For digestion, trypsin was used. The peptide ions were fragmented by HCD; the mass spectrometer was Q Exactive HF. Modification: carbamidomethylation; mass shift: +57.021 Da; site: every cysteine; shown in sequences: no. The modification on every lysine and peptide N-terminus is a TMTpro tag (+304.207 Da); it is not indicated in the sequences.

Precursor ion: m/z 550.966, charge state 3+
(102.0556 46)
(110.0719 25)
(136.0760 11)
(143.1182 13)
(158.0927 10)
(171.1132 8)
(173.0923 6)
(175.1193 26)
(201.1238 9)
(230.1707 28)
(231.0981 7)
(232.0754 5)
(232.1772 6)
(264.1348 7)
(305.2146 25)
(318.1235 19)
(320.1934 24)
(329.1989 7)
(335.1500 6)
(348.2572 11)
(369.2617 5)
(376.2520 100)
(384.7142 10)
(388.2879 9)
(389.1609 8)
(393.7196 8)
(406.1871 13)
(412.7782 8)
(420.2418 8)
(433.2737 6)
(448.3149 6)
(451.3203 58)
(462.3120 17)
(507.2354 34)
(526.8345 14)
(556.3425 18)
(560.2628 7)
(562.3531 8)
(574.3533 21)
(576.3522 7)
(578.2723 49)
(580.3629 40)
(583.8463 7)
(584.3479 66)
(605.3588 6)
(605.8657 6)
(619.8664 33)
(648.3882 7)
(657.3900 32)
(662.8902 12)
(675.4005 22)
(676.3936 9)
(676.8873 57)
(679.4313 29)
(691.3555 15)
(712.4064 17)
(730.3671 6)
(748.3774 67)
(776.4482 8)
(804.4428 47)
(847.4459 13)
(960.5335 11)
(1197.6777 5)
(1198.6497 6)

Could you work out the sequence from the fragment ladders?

Taking the precursor at m/z 550.966 with its charge of 3+, we get a neutral mass of 1649.876 Da.

y ladder, read from the C-terminal end, beginning with water plus a proton (19.018):
y1 175.1193: +156.1015 = R
y2 335.1500: +160.0307 = C(+57.02)
y3 406.1871: +71.0371 = A
y4 507.2354: +101.0483 = T
y5 578.2723: +71.0369 = A
y6 691.3555: +113.0832 = L/I
y7 748.3774: +57.0219 = G
y8 847.4459: +99.0685 = V
From the last y ion to the whole peptide (MH+): 803.44 = an unresolved gap

From a start of one proton (1.007), the b ions read from the N-terminal end:
b1 376.2520: +375.2447 = A with the terminal +304.21
b3 574.3533: +198.1013 = perhaps P + T (order unknown)
b4 675.4005: +101.0472 = T
b5 804.4428: +129.0423 = E
b(n) 960.5335: +156.0907 = perhaps R, or G + V (order unknown)

Reading, N- to C-terminus: A(198.1013 Da)TEVGLATACR (unresolved stretches are given as masses). Any L could be I.

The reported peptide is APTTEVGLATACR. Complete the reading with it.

The gap of 198.1013 is PT, calculated 198.100.
The whole peptide comes to 1649.873 Da, against 1649.876 measured.

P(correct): 0.99
Interpreted peaks:
| m/z | ion |
|---|---|
| 102.0556 | imm. E |
| 143.1182 | internal GL-CO |
| 158.0927 | y1-NH3 |
| 171.1132 | internal GL |
| 173.0923 | internal AT |
| 175.1193 | y1 |
| 231.0981 | internal TE |
| 232.0754 | internal AC |
| 305.2146 | cleaved tag |
| 318.1235 | y2-NH3 |
| 335.1500 | y2 |
| 348.2572 | a1 |
| 376.2520 | b1 |
| 389.1609 | y3-NH3 |
| 406.1871 | y3 |
| 507.2354 | y4 |
| 556.3425 | b3-H2O |
| 560.2628 | y5-H2O |
| 574.3533 | b3 |
| 578.2723 | y5 |
| 657.3900 | b4-H2O |
| 675.4005 | b4 |
| 691.3555 | y6 |
| 730.3671 | y7-H2O |
| 748.3774 | y7 |
| 776.4482 | a5 |
| 804.4428 | b5 |
| 847.4459 | y8 |
| 960.5335 | b7 |